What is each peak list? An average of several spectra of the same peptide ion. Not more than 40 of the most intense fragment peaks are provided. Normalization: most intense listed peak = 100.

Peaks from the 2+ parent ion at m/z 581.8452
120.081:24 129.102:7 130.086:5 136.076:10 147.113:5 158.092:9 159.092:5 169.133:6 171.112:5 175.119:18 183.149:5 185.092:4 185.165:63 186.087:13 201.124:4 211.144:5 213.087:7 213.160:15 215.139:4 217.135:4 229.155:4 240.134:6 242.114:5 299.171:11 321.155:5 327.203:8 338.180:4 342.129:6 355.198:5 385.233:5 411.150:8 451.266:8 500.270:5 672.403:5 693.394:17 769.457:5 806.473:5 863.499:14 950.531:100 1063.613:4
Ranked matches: {"VISGLLEIYR": "confident, 99%"}
Mods: none
Chemical formula: C54H91N13O15
Calculated monoisotopic mass: 1161.6758 Da
Explained intensity: 63%
Bond coverage: 8 of 9
Protein match: Deoxyguanosinetriphosphate triphosphohydrolase (dgt, P15723)
Residues: 406-415
Order not fixed by the main ion series: L6-E7
Matched peaks:
120.081 24 unknown
129.102 7 unknown
130.086 5 unknown
136.076 10 immonium Y
147.113 5 unknown
158.092 9 y1-NH3
159.092 5 unknown
169.133 6 unknown
171.112 5 internal GL
175.119 18 y1
183.149 5 unknown
185.092 4 unknown
185.165 63 a2
186.087 13 unknown
201.124 4 internal IS
211.144 5 unknown
213.087 7 unknown
213.160 15 b2
215.139 4 unknown
217.135 4 unknown
229.155 4 unknown
240.134 6 unknown
242.114 5 unknown
299.171 11 unknown
321.155 5 y2-NH3
327.203 8 unknown
338.180 4 y2
342.129 6 unknown
355.198 5 unknown
385.233 5 unknown
411.150 8 unknown
451.266 8 y3
500.270 5 unknown
672.403 5 unknown
693.394 17 y5
769.457 5 unknown
806.473 5 y6
863.499 14 y7
950.531 100 y8
1063.613 4 y9

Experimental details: The sample comes from Escherichia coli. Method used for fragmentation: HCD.